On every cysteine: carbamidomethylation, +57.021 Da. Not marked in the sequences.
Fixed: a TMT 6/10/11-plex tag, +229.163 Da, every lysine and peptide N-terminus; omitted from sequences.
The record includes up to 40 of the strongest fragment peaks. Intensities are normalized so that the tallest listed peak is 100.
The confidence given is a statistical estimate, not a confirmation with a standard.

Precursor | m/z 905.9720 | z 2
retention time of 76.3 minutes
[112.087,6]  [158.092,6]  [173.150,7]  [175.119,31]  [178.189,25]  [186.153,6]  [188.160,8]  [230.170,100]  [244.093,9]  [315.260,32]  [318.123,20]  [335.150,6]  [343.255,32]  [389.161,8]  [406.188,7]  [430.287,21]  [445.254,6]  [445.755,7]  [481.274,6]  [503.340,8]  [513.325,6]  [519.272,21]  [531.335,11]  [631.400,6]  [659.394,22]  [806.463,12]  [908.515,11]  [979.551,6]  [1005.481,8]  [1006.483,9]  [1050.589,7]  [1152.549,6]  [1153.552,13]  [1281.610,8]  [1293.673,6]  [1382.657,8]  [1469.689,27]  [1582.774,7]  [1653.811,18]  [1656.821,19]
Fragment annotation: 175.119: y1 | 335.150: y2 | 406.188: y3 | 519.272: y4 | 1005.481: y9 | 1152.549: y10 | 343.255: b1 | 430.287: b2 | 531.335: b3 | 659.394: b4 | 806.463: b5 | 158.092: y1-NH3 | 318.123: y2-NH3 | 389.161: y3-NH3 | 513.325: b3-H2O | 315.260: a1 | 503.340: a3 | 631.400: a4 | 244.093: internal NE | 112.087: Imm-R-NH3 | 230.170: whole tag | 1006.483: y9 isotope
Possible sequences:
1. LSTQFTAANELACR - 99%
Modifications: only the fixed ones
Precursor error: +2.7 ppm
Protein match: Perilipin-1 (PLIN1, O60240)
Location: 80-93
Taxon: Homo sapiens
Stretches of unproven order: T6-E10

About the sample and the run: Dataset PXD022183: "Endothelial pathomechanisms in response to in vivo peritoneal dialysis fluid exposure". The sample was taken from Homo sapiens. Cleavage enzyme: trypsin. Instrument used: Q Exactive. Fragmentation used: HCD.